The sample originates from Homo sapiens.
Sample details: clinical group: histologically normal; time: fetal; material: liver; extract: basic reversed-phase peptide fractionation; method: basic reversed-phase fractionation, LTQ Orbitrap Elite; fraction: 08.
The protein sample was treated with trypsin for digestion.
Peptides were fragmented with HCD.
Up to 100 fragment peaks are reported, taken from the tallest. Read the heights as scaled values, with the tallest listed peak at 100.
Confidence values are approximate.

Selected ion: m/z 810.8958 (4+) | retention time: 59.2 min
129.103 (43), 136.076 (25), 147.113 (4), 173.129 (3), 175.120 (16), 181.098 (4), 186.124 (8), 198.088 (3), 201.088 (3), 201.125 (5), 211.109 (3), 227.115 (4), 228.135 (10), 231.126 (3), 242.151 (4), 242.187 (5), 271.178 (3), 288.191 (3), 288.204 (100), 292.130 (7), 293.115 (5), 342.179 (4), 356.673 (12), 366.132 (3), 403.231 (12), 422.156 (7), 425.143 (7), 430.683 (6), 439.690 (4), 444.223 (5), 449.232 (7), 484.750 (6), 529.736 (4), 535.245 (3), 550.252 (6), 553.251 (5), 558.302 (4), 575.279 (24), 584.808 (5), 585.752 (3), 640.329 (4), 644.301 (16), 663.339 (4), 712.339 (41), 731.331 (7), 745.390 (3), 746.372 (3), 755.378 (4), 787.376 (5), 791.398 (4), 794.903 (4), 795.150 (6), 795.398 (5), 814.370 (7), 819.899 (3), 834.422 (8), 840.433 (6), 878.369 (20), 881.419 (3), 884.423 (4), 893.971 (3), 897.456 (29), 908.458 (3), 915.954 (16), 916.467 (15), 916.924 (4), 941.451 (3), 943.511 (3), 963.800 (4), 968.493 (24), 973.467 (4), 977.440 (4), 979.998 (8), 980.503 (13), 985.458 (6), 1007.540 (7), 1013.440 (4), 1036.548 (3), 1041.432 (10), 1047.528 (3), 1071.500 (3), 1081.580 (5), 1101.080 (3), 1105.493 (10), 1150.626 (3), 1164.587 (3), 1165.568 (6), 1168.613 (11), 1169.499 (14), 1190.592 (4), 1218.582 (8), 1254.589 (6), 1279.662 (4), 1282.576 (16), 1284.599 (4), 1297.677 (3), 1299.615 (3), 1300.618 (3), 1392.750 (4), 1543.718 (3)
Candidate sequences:
1. SRAEAESM[Oxidation]YQIKYEELQSLAGKHGDDLR	0.99
Mods: oxidation on M8; Molecular formula: C137H218N40O49S; Protein's organism: Homo sapiens; Neutral mass: 3239.554 Da
Peak assignments:
288.204,y2
712.339,y6
897.456,y8
136.076,imm Y
575.279,y5
968.493,y9
878.369,b8
644.301,b6
1282.576,b11
175.120,y1
915.954,y16²⁺
1169.499,b10
980.503,y17²⁺+i
403.231,y3
356.673,y6²⁺
1168.613,y11
1041.432,b9
1105.493,b10-CH4SO
1218.582,b11-CH4SO
186.124,GK internal
979.998,y17²⁺
834.422,y15²⁺
814.370,b8-CH4SO
422.156,YEE internal
731.331,b7
449.232,y8²⁺
292.130,YQ internal
425.143,HGDD internal
1254.589,a11
430.683,b8-H2O²⁺
484.750,y9²⁺
840.433,y7
550.252,KYEE internal
242.187,IK internal
1081.580,y10
584.808,y11²⁺
787.376,b13²⁺
444.223,b4
201.125,SL internal
293.115,YE internal
227.115,b2-NH3
242.151,QI internal
977.440,b9-CH4SO
439.690,b8²⁺
1013.440,a9
640.329,y12-NH3²⁺
535.245,YEEL internal
1036.548,y18²⁺
173.129,SL-CO internal
1071.500,b18-H2O²⁺
201.088,AE internal
271.178,y2-NH3